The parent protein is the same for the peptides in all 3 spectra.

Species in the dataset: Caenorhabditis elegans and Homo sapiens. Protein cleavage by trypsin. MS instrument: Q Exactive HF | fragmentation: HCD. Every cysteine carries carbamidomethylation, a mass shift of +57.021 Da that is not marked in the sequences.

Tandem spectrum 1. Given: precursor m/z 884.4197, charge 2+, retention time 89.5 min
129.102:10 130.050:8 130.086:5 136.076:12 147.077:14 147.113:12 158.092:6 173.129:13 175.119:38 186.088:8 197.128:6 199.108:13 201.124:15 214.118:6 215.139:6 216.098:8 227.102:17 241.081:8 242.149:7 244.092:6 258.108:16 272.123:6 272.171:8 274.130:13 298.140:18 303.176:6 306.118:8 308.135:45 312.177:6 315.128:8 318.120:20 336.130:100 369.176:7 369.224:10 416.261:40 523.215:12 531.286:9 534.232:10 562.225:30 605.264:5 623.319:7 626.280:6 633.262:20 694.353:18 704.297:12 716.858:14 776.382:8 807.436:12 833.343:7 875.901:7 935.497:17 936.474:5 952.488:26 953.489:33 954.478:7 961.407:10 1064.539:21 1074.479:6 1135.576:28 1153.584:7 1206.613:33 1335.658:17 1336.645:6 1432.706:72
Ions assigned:
- y1 +R, 175.119
- y2 +Q, 303.176
- y3 +L, 416.261
- y4 +D, 531.286
- y5 +Y, 694.353
- y6 +I, 807.436
- y7 +Q, 935.497
- y8 +E, 1064.539
- y9 +A, 1135.576
- y10 +A, 1206.613
- y11 +E, 1335.658
- y12 +P, 1432.706
- y12++, 716.858
- b3 +(pyro)-QSH, 336.130
- b5 +PE, 562.225
- b6 +A, 633.262
- b7 +A, 704.297
- b8 +E, 833.343
- b9 +Q, 961.407
- b10 +I, 1074.479
- y1-NH3, 158.092
- y13-H2O++, 776.382
- b3-H2O, 318.120
- a3, 308.135
- a5, 534.232
- a6, 605.264
- prec-NH3++, 875.901
- int(PE-CO), 199.108
- int(PE), 227.102
- int(QI), 242.149
- int(EQ), 258.108
- int(EAA), 272.123
- int(PEA), 298.140
- int(PEAA), 369.176
- int(PEAAEQ), 626.280
- Y immonium, 136.076
Peptide candidates: {"(pyro)-QSHPEAAEQIYDLQR": 0.99}

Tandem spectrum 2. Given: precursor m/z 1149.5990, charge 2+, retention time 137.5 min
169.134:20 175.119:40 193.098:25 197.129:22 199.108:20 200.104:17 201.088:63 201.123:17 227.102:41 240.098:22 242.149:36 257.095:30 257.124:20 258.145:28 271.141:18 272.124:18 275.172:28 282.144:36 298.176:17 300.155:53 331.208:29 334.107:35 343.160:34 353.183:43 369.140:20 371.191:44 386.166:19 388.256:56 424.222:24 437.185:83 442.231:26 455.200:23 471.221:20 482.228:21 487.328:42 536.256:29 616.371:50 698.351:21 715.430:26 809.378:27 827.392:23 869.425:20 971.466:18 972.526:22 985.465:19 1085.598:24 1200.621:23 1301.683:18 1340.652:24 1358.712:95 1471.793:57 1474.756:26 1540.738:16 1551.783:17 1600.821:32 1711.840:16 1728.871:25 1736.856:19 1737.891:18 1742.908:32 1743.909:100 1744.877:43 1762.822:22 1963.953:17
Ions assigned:
- y2 +QK, 275.172
- y3 +L, 388.256
- y4 +V, 487.328
- y5 +E, 616.371
- y6 +V, 715.430
- y8 +EQ, 972.526
- y11 +TDL, 1301.683
- y12 +G, 1358.712
- y13 +I, 1471.793
- y14 +E, 1600.821
- y15 +Q, 1728.871
- b2 +EA, 201.088
- b3 +V, 300.155
- b4 +A, 371.191
- b5 +A, 442.231
- b7 +QQ, 698.351
- b8 +E, 827.392
- y2-NH3, 258.145
- b3-H2O, 282.144
- b4-H2O, 353.183
- b5-H2O, 424.222
- b8-H2O, 809.378
- int(AQ), 200.104
- int(LQ), 242.149
- int(QQ), 257.124
- int(AAQ), 271.141
- int(QQE), 386.166
Peptide candidates: {"EAVAAQQEIGTDLEQVEVLQK": 0.99}

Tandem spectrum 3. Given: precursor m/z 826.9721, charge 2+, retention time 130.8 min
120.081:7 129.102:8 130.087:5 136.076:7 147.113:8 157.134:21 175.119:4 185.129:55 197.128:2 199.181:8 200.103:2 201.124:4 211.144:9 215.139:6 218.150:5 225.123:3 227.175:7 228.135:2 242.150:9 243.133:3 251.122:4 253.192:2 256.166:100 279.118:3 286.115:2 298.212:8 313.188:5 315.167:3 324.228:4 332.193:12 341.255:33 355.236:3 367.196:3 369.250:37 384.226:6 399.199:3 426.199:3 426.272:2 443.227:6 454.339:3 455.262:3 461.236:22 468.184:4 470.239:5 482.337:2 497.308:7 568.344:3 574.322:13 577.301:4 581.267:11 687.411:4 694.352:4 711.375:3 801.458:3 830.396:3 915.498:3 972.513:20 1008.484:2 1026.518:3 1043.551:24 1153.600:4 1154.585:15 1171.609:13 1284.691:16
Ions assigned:
- y1 +K, 147.113
- y2 +A, 218.150
- y3 +N, 332.193
- y4 +E, 461.236
- y5 +I, 574.322
- y6 +L, 687.411
- y8 +NN, 915.498
- y9 +G, 972.513
- y10 +A, 1043.551
- y11 +Q, 1171.609
- y12 +I, 1284.691
- b2 +IA, 185.129
- b3 +A, 256.166
- b4 +I, 369.250
- b5 +I, 482.337
- y1-H2O, 129.102
- y1-NH3, 130.087
- y2-NH3, 201.124
- y3-NH3, 315.167
- y4-H2O, 443.227
- y10-NH3, 1026.518
- y11-H2O, 1153.600
- y11-NH3, 1154.585
- y11-H2O++, 577.301
- a2, 157.134
- a4, 341.255
- a5, 454.339
- int(II-CO), 199.181
- int(QA), 200.103
- int(IE-CO), 215.139
- int(IE-H2O), 225.123
- int(II), 227.175
- int(NL), 228.135
- int(IQ), 242.150
- int(IE), 243.133
- int(GNN), 286.115
- int(AII), 298.212
- int(IQA), 313.188
- int(IIQ), 355.236
- int(GNNL), 399.199
- int(AIIQ), 426.272
- int(NNLI), 455.262
Peptide candidates: {"IAAIIQAGNNLIENAK": 0.99}

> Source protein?
Spectrin alpha chain (spc-1, Q21408, Caenorhabditis elegans).